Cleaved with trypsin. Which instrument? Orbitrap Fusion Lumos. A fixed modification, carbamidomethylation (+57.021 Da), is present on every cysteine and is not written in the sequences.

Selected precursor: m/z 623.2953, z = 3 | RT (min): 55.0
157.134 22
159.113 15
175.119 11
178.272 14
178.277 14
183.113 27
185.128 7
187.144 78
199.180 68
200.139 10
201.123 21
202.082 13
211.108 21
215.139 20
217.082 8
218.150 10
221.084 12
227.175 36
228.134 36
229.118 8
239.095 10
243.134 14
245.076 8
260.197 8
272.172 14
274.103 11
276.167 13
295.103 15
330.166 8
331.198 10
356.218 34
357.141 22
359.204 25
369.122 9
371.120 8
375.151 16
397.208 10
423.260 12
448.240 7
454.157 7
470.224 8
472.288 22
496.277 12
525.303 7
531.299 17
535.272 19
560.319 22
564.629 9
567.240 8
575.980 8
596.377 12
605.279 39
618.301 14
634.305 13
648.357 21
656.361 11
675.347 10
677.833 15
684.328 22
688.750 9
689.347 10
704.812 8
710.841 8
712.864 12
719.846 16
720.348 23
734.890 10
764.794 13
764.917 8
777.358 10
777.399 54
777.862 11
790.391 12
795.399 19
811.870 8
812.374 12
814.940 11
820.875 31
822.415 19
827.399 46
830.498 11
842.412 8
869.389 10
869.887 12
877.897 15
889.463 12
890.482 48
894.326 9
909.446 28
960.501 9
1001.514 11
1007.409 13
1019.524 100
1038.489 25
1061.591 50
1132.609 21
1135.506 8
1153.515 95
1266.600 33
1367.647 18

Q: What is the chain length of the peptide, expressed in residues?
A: Number of residues: 16.

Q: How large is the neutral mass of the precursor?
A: First m/z − 1.00728, then × 3: 1866.864 Da.

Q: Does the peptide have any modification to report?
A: Negative.

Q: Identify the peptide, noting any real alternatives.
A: LNSDATIDESFDHYIK (0.99)

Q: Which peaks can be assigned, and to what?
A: 260.20 -> y2+, 423.26 -> y3+, 560.32 -> y4+, 675.35 -> y5+, 822.42 -> y6+, 909.45 -> y7+, 1038.49 -> y8+, 1153.52 -> y9+, 1266.60 -> y10+, 1367.65 -> y11+, 684.33 -> y11++, 719.85 -> y12++, 777.36 -> y13++, 820.88 -> y14++, 877.90 -> y15++, 228.13 -> b2+, 1135.51 -> y9-H2O+, 710.84 -> y12-H2O++, 811.87 -> y14-H2O++, 869.39 -> y15-NH3++, 211.11 -> b2-NH3+, 812.37 -> b8-H2O+, 200.14 -> a2+, 274.10 -> internal SDA, 330.17 -> internal TID, 375.15 -> internal SDAT, 720.35 -> y12++ iso1, 777.86 -> y13++ iso1, 869.89 -> y15-NH3++ iso1

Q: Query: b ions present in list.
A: b2.